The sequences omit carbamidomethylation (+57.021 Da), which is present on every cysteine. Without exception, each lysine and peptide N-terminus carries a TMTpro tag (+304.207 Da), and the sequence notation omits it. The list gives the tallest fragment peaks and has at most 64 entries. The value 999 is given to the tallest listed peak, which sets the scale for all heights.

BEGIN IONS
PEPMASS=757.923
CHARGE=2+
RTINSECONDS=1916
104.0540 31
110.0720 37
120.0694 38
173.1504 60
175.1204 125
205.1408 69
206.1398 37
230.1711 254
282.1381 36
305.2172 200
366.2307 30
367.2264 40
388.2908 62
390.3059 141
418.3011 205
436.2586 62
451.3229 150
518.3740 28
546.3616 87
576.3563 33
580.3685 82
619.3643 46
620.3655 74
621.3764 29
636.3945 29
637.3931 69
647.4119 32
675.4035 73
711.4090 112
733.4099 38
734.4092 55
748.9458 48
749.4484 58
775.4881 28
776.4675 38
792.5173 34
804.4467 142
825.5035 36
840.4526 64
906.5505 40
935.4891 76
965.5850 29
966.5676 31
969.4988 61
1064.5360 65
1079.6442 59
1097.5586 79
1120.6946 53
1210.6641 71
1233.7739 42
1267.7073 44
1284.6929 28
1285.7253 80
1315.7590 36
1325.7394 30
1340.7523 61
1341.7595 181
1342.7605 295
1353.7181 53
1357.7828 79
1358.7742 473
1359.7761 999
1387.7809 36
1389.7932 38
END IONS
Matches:
#1 IQEEMEK, firm, 99%
Mods: only the fixed ones
Chemical formula: C53[13C]14H113N11[15N]4O21S
Theoretical neutral mass: 1513.8307 Da
Bonds covered: 6 of 6
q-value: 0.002
Source protein: Unconventional myosin-VI (Myo6, Q64331)
Location: 929-935
Observed mass: 1513.831 Da
Peak identities:
- 104.0540: immonium M
- 305.2172: tag ion
- 390.3059: a1
- 418.3011: b1
- 451.3229: y1
- 546.3616: b2
- 580.3685: y2
- 647.4119: a3
- 675.4035: b3
- 711.4090: y3
- 804.4467: b4
- 840.4526: y4
- 935.4891: b5
- 969.4988: y5
- 1064.5360: b6
- 1097.5586: y6

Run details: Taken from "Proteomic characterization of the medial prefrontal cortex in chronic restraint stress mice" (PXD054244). Sample origin: Mus musculus. Conditions of this sample: material: medial prefrontal cortex. The protease used was trypsin. Mass spectrometer: Orbitrap Fusion Lumos.